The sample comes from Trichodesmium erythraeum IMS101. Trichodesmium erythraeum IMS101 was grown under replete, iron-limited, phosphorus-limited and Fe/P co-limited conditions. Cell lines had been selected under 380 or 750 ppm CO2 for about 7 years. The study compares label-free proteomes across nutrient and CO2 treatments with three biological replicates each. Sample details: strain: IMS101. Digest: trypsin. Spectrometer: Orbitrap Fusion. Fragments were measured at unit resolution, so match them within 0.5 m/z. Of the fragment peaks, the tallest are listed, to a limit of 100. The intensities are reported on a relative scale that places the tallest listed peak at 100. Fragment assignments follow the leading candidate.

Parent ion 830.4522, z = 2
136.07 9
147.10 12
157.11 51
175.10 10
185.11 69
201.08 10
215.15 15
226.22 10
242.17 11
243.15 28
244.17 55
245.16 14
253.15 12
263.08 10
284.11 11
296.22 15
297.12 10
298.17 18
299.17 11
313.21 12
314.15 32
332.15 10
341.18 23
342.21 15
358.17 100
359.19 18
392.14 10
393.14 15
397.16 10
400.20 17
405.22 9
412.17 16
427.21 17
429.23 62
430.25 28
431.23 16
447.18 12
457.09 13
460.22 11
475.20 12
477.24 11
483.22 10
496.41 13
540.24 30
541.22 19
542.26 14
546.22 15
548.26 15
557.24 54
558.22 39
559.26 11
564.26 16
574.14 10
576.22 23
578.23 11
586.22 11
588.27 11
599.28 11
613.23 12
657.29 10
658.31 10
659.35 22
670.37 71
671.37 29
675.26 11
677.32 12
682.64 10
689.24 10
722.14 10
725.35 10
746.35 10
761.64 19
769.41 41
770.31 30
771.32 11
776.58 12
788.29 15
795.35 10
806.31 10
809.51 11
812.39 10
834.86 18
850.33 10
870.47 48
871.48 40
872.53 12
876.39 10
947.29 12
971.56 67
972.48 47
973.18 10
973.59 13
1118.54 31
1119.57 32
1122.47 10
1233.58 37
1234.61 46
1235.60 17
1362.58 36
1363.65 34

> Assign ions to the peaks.
147.10 y1+ +K; 244.17 y2+ +P; 358.17 y3+ +N; 429.23 y4+ +A; 557.24 y5+ +Q; 670.37 y6+ +I; 769.41 y7+ +V; 870.47 y8+ +T; 971.56 y9+ +T; 1118.54 y10+ +F; 1233.58 y11+ +D; 1362.58 y12+ +E; 185.11 b2+ +LA; 298.17 b3+ +I; 427.21 b4+ +E; 542.26 b5+ +D; 689.24 b6+ +F; 341.18 y3-NH3+; 412.17 y4-NH3+; 540.24 y5-NH3+; 157.11 a2+; 359.19 y3+ isotope; 972.48 y9+ isotope; 1363.65 y12+ isotope

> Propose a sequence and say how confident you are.
LAIEDFTTVIQANPK, almost certain, 99%

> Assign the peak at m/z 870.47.
Ion: y8+. m/z: 870.47. Corresponds to the last 8 residues (TVIQANPK), charge 1+.

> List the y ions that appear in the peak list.
y1, y2, y3, y4, y5, y6, y7, y8, y9, y10, y11 and y12.

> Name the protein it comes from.
Tetratricopeptide TPR_2 (Tery_3314, Q10ZA6), residues 1105 to 1119.